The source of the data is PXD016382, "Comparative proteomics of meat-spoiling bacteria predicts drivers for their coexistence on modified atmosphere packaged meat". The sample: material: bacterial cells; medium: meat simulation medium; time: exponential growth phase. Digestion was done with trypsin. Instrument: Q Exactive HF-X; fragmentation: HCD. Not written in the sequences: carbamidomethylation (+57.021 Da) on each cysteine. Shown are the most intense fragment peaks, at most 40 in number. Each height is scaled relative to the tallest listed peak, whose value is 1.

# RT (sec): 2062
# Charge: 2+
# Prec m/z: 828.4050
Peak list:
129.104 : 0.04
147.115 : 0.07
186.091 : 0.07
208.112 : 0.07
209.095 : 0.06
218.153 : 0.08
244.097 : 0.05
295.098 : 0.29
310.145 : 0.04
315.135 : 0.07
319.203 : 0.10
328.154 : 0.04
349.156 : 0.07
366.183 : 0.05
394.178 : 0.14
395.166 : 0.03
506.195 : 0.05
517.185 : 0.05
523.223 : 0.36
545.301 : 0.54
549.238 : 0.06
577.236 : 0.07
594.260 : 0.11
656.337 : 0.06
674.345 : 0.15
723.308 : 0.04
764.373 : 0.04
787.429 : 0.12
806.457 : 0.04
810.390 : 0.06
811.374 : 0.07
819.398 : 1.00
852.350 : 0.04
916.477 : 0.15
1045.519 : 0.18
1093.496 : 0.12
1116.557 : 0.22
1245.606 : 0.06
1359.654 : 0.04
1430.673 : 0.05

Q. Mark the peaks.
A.
y1 147.115
y2 218.153
y3 319.203
y5 545.301
y6 674.345
y7 787.429
y8 916.477
y9 1045.519
y10 1116.557
y11 1245.606
y12 1359.654
y13 1430.673
y14++ 764.373
y1-H2O 129.104
y6-H2O 656.337
b2-H2O 208.112
b2-NH3 209.095
b4-NH3 394.178
b5-NH3 523.223
b6-NH3 594.260
b7-NH3 723.308
b8-NH3 852.350
b10-H2O 1093.496
precursor-H2O++ 819.398
AN internal 186.091
NE internal 244.097
PET-H2O internal 310.145
ANE internal 315.135
PET internal 328.154

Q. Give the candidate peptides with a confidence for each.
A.
1) QPANEAEEIEPETAK - high

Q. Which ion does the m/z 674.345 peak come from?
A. The annotation at m/z 674.345 is y6, which stands for the last 6 residues (EPETAK), charge 1+.

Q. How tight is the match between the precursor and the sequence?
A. Theory gives m/z 828.3916; the error is then +16.2 ppm.

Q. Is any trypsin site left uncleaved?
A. None.